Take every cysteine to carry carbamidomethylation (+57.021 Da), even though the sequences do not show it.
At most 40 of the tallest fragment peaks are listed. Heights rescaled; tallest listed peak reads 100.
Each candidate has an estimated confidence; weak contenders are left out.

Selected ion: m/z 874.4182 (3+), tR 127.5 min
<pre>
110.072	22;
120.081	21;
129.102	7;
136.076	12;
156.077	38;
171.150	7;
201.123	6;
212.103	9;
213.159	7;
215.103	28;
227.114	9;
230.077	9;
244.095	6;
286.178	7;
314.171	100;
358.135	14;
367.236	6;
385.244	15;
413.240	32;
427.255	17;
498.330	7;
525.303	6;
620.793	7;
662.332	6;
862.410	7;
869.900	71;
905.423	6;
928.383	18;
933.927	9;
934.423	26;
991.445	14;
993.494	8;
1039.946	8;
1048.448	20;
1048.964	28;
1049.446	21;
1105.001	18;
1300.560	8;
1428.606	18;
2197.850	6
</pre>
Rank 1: VDVVLNDGAPNVGASWVHDAYSQAH (confidence 99%)
Calculated mass: 2620.2306 Da
Intensity explained: 70%
Bond coverage: 11 of 24
Source protein: pre-rRNA 2'-O-ribose RNA methyltransferase FTSJ3 (FTSJ3, Q8IY81)
Observed mass: 2620.233 Da
Annotated peaks:
ion	m/z
b3	314.171
y16^2	869.900
y1	156.077
b4	413.240
b2	215.103
imm H	110.072
y8	928.383
y21^2	1105.001
internal-DVVL	427.255
a4	385.244
y19^2	991.445
internal-NDGA	358.135
imm Y	136.076
internal-PN	212.103
y18^2	933.927
internal-ND	230.077
y2	227.114
y20-17^2	1039.946
y11	1300.560
a3	286.178
internal-VL	213.159
y17^2	905.423
internal-DGA	244.095

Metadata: Species sampled: Homo sapiens. Precursor fragmentation: HCD.